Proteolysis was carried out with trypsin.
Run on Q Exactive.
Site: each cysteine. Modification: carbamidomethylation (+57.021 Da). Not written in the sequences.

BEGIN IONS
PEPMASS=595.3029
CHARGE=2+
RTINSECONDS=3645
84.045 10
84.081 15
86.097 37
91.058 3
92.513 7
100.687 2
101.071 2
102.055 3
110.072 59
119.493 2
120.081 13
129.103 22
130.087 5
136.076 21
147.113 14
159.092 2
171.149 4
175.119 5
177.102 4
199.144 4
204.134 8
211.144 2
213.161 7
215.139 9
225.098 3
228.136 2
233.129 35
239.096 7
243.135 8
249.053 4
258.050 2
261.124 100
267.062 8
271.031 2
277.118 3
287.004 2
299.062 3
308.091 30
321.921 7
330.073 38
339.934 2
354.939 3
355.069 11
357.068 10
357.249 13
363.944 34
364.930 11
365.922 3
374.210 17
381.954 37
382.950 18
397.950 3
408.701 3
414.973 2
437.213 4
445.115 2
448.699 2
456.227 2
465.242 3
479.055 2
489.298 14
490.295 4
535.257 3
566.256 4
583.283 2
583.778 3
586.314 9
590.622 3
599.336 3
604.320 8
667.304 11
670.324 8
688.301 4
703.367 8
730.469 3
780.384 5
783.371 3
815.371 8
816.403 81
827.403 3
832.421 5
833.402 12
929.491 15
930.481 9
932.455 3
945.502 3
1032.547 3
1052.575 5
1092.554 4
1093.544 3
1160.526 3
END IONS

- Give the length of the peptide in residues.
  Peptide length = 9 residues.

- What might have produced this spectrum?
  PYIPDDWRK (confidence 98%)

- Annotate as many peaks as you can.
  147.113 -> y1 | 489.298 -> y3 | 604.320 -> y4 | 816.403 -> y6 | 408.701 -> y6^2 | 929.491 -> y7 | 465.242 -> y7^2 | 1092.554 -> y8 | 261.124 -> b2 | 374.210 -> b3 | 129.103 -> y1-18 | 130.087 -> y1-17 | 586.314 -> y4-18 | 233.129 -> a2 | 84.081 -> immonium K-17 | 86.097 -> immonium L/I | 136.076 -> immonium Y | 159.092 -> immonium W